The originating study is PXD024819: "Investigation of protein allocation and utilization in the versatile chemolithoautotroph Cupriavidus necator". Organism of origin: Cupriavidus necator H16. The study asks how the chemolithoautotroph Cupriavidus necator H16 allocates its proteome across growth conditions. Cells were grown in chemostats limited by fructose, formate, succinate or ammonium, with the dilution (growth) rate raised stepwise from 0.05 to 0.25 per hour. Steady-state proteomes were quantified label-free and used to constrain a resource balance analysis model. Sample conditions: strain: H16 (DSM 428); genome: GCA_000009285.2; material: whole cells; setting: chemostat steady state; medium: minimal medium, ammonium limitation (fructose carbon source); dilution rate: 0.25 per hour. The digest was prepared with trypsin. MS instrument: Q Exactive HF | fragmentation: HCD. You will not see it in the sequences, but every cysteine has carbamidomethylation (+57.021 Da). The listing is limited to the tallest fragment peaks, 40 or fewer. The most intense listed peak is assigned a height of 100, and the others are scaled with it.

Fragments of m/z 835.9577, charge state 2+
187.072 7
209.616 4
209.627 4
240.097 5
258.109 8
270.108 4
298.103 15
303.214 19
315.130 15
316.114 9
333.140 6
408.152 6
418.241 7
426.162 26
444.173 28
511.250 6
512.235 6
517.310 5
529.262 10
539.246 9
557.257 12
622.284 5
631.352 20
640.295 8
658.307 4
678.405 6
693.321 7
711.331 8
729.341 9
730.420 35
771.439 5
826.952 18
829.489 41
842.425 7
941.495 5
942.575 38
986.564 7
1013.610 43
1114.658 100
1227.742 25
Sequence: EGEQITALVVNVDRK
P(correct): 99%
Modified residues: none
Chemical formula: C71H123N21O25
Calculated mass: 1669.8999 Da
Intensity explained: 91%
Bonds covered: 13 of 14
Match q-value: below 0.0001
Organism: Cupriavidus necator
Observed mass: 1669.901 Da
Identified fragments: 187.07 is b2; 240.10 is internal EQ-H2O; 258.11 is internal EQ; 298.10 is b3-H2O; 303.21 is y2; 315.13 is internal GEQ; 316.11 is b3; 418.24 is y3; 426.16 is b4-H2O; 444.17 is b4; 517.31 is y4; 529.26 is a5; 539.25 is b5-H2O; 557.26 is b5; 631.35 is y5; 640.30 is b6-H2O; 658.31 is b6; 678.41 is y12++; 711.33 is b7-H2O; 729.34 is b7; 730.42 is y6; 771.44 is y14++; 826.95 is p-H2O++; 829.49 is y7; 842.43 is b8; 941.50 is b9; 942.58 is y8; 1013.61 is y9; 1114.66 is y10; 1227.74 is y11